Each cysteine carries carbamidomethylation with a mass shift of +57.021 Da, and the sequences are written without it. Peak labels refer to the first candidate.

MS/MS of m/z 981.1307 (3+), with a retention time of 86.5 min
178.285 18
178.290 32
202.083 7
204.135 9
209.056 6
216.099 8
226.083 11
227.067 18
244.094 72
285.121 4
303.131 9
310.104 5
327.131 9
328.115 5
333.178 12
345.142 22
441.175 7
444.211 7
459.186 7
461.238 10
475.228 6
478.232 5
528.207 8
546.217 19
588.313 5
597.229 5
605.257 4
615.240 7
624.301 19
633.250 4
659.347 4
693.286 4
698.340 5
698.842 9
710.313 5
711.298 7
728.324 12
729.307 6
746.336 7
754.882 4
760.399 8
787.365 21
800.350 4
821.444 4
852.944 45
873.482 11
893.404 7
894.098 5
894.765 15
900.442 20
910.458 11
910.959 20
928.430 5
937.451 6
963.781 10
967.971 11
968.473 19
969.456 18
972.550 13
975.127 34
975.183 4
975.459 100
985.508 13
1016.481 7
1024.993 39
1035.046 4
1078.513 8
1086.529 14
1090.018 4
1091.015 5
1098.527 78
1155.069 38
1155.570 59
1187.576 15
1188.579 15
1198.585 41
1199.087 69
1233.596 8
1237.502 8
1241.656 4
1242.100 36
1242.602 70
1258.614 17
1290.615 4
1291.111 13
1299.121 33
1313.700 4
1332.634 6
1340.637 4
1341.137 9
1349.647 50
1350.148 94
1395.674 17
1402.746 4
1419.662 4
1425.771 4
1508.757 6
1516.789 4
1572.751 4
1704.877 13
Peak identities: 202.083 is internal NS, 204.135 is y2, 216.099 is a2, 226.083 is b2-H2O, 227.067 is b2-NH3, 244.094 is b2, 285.121 is internal TNS-H2O, 303.131 is internal TNS, 327.131 is b3-H2O, 328.115 is b3-NH3, 333.178 is y3, 345.142 is b3, 441.175 is b4-H2O, 444.211 is y4-NH3, 459.186 is b4, 461.238 is y4, 528.207 is b5-H2O, 546.217 is b5, 605.257 is a6, 615.240 is b6-H2O, 624.301 is y5, 633.250 is b6, 698.340 is y11++, 728.324 is b7-H2O, 729.307 is b7-NH3, 746.336 is b7, 754.882 is y12++, 787.365 is y6, 852.944 is y14++, 893.404 is b8, 900.442 is y7, 910.458 is y15++, 910.959 is y15++ isotope, 928.430 is b17++, 967.971 is y16++, 968.473 is y16++ isotope, 975.127 is precursor-H2O+++, 975.459 is precursor-NH3+++, 1016.481 is y17-NH3++, 1024.993 is y17++, 1086.529 is y8, 1090.018 is y18-NH3++, 1098.527 is y18++, 1155.069 is y19++, 1155.570 is y19++ isotope, 1187.576 is y9, 1188.579 is y9 isotope, 1198.585 is y20++, 1199.087 is y20++ isotope, 1233.596 is y21-NH3++, 1237.502 is b11, 1242.100 is y21++, 1242.602 is y21++ isotope, 1258.614 is y10, 1290.615 is y22-NH3++, 1299.121 is y22++, 1340.637 is y23-H2O++, 1341.137 is y23-NH3++, 1349.647 is y23++, 1350.148 is y23++ isotope, 1395.674 is y11, 1508.757 is y12, 1704.877 is y14
Leading candidate: DQTNSSLFNDDPVLHATWLYYQEGK (prob. 99%)
PTMs: none; Elemental formula: C132H189N33O44; Monoisotopic mass: 2940.3566 Da; Intensity explained: 82%; Bond coverage: 21 of 24; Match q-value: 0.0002; From protein: Uncharacterized transcriptional regulator YjhU (yjhU, P39356); Organism: Escherichia coli; Observed mass: 2940.370 Da

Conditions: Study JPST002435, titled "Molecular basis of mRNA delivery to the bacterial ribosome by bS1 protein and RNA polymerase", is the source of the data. Sampled organism(s): Escherichia coli. Sample conditions: fraction: peptide SEC fraction 8. The proteins had been digested by trypsin. Setup: Orbitrap Fusion Lumos, HCD.